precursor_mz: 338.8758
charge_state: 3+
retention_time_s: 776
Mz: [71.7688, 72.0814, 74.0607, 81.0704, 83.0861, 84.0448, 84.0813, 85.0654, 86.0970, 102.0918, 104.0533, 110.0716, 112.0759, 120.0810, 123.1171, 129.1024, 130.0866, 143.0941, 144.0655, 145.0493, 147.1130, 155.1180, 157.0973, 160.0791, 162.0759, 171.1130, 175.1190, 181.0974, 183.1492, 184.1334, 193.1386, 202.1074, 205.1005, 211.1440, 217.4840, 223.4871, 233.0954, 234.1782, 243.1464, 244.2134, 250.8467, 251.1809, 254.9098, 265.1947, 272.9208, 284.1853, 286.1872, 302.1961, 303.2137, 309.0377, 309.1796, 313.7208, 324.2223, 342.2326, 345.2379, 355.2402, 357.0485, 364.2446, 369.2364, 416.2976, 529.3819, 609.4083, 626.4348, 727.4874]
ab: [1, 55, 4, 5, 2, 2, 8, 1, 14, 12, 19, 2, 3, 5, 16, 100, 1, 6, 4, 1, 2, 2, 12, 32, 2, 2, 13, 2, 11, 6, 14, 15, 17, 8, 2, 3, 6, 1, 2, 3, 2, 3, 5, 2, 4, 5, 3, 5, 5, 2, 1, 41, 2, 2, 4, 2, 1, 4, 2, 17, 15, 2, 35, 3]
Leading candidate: GVMTPLIKR
Est. probability: 99%
Not ruled out: n/a
Modifications: none
Explained intensity: 68%
Bonds covered: 7 of 8
Precursor neutral mass: 1013.606 Da
Ion assignments: 175.1190: y1, 303.2137: y2, 416.2976: y3, 529.3819: y4, 265.1947: y4²⁺, 626.4348: y5, 313.7208: y5²⁺, 727.4874: y6, 364.2446: y6²⁺, 157.0973: b2, 286.1872: y2-NH3, 609.4083: y5-NH3, 355.2402: y6-H2O²⁺, 129.1024: a2, 183.1492: int PL-CO, 205.1005: int MT-CO, 211.1440: int PL, 233.0954: int MT, 72.0814: V immonium, 74.0607: T immonium, 84.0813: K-NH3 immonium, 86.0970: L/I immonium, 104.0533: M immonium

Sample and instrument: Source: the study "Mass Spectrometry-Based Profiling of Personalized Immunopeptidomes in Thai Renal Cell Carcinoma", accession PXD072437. Sample species: Homo sapiens. Conditions of this sample: material: kidney tumour tissue; clinical group: renal cell carcinoma; extract: HLA class I immunopeptides (W6/32 immunoprecipitation); fraction: 2. These are peptides measured without any protease digest. MS/MS acquired on Q Exactive HF.